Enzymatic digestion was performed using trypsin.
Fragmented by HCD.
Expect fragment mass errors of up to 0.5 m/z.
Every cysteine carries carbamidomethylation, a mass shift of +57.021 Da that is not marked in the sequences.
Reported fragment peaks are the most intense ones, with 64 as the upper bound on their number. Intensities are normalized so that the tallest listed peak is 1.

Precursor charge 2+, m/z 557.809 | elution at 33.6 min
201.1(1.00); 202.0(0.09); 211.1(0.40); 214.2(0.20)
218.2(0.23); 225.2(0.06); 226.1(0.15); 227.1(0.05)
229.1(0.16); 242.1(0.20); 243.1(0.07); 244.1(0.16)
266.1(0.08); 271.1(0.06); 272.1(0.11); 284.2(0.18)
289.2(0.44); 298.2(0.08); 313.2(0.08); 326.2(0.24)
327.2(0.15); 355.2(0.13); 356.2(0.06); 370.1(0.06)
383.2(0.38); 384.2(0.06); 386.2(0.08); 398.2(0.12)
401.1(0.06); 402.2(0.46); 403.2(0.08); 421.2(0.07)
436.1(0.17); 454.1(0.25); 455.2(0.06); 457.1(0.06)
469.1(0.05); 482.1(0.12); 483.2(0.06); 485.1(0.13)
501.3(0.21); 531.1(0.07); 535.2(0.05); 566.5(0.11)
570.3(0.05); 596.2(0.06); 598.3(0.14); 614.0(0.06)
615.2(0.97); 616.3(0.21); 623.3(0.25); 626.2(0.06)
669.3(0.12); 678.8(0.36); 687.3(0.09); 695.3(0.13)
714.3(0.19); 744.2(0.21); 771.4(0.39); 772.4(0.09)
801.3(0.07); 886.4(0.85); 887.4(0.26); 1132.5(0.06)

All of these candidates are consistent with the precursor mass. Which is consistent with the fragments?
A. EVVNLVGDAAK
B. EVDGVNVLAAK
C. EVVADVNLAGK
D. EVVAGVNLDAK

EVDGVNVLAAK, candidate B.

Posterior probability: 0.99
Matched peaks:
* 218.2 = y2
* 289.2 = y3
* 402.2 = y4
* 501.3 = y5
* 615.2 = y6
* 714.3 = y7
* 771.4 = y8
* 386.2 = y8 2+
* 886.4 = y9
* 229.1 = b2
* 401.1 = b4
* 271.1 = y3-H2O
* 272.1 = y3-NH3
* 598.3 = y6-NH3
* 211.1 = b2-H2O
* 326.2 = b3-H2O
* 383.2 = b4-H2O
* 482.1 = b5-H2O
* 596.2 = b6-H2O
* 695.3 = b7-H2O
* 201.1 = a2
* 403.2 = y4 isotope
* 616.3 = y6 isotope
* 772.4 = y8 isotope
* 887.4 = y9 isotope